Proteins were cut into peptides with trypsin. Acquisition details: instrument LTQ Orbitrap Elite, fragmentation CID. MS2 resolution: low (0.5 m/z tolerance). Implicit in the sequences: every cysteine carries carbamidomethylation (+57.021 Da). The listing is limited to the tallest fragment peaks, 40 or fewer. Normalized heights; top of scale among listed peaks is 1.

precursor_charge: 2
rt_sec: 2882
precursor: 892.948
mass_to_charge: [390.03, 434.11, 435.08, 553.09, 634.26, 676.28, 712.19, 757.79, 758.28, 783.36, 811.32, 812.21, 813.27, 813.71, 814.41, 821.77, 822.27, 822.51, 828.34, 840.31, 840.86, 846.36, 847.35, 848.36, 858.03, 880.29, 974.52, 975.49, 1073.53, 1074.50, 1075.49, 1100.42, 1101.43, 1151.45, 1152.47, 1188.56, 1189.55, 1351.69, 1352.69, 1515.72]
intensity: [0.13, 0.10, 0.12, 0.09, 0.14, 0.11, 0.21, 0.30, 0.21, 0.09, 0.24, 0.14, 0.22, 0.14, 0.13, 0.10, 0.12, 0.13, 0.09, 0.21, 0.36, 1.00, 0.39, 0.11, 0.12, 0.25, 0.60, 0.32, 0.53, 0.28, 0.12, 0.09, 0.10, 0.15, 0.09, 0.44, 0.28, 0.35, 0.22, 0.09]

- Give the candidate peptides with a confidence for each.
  {"AAQYYDVKPDMITAAK": 0.99}

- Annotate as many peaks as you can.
  390.03 -> y4, 434.11 -> b4, 634.26 -> y6, 676.28 -> y12++, 712.19 -> b6, 757.79 -> y13++, 783.36 -> a7, 811.32 -> b7, 812.21 -> b7 13C, 821.77 -> y14++, 828.34 -> y8-H2O, 846.36 -> y8, 847.35 -> y8 13C, 974.52 -> y9, 975.49 -> y9 13C, 1073.53 -> y10, 1074.50 -> y10 13C, 1151.45 -> b10, 1152.47 -> b10 13C, 1188.56 -> y11, 1189.55 -> y11 13C, 1351.69 -> y12, 1352.69 -> y12 13C

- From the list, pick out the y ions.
  y4, y6, y8, y9, y10, y11, y12, y13 and y14.

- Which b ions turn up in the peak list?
  b4, b6, b7 and b10.

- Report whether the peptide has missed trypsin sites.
  There are none.

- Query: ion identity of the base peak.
  m/z 846.36: y8, the last 8 residues (PDMITAAK), charge 1+.